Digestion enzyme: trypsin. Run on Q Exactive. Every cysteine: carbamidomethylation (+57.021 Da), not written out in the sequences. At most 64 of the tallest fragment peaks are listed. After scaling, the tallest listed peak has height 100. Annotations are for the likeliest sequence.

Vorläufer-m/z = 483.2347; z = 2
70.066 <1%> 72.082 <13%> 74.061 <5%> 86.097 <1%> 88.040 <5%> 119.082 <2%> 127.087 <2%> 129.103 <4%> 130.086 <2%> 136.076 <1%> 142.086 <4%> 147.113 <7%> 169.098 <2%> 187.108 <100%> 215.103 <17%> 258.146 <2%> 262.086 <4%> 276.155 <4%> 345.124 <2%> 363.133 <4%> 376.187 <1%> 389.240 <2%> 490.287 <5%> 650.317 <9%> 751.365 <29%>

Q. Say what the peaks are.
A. a2 (187.108), y6 (751.365), b2 (215.103), V immonium (72.082), y5 (650.317), y1 (147.113), y4 (490.287), T immonium (74.061), a1 (88.040), int(TCT) (363.133), y2 (276.155), y1-H2O (129.103), int(TC) (262.086), y3 (389.240), y1-NH3 (130.086), y2-H2O (258.146), int(TCT-H2O) (345.124), L/I immonium (86.097), y6++ (376.187)

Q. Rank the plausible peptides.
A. DVTCTLEK (confidence 99%)

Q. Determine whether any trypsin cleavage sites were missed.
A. Zero missed sites.

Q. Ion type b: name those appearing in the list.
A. b2.

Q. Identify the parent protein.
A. Probable serine protease inhibitor (THAPSDRAFT_23814, B8C789, Thalassiosira pseudonana), residues 111 to 118 (other genes whose proteins hold it: 1).

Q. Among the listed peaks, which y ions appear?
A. y1, y2, y3, y4, y5 and y6.